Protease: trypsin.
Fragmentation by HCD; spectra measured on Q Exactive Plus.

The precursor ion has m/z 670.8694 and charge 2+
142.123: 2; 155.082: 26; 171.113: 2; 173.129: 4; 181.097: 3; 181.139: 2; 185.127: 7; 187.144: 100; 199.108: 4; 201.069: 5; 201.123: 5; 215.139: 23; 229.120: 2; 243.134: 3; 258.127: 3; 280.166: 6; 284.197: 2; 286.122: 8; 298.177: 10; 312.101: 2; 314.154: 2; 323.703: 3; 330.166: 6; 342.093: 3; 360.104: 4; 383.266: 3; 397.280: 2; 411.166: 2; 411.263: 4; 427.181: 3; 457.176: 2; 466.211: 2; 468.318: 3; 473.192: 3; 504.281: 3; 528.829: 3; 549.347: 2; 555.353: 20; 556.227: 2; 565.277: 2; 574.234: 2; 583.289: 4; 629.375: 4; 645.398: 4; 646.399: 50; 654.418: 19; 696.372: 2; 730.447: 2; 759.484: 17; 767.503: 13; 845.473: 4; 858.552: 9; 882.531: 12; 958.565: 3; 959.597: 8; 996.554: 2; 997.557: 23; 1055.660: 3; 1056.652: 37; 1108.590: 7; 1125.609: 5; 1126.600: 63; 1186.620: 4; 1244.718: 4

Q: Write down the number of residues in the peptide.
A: The peptide has 12 residues.

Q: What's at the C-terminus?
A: R, arginine.

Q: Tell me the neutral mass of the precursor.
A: 1339.724 Da, from (m/z − 1.00728) × 2.

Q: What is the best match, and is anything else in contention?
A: TIEDDLVSALVR[+10.0083] [near certain, 99%]

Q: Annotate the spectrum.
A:
185.13 y1
187.14 a2
201.12 int(DL-28)
215.14 b2
229.12 int(DL)
243.13 int(IE)
284.20 y2
342.09 int(EDD-18)
360.10 int(EDD)
397.28 y3
468.32 y4
473.19 int(IEDD)
555.35 y5
556.23 b5-18
574.23 b5
654.42 y6
767.50 y7
882.53 y8
997.56 y9
1108.59 y10-18
1126.60 y10

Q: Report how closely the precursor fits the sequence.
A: Expected m/z 670.8684; deviation +1.5 ppm.

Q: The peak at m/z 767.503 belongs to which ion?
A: The identity of the m/z 767.503 peak is y7: the last 7 residues (LVSALVR), charge 1+.

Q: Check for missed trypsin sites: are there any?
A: No missed sites.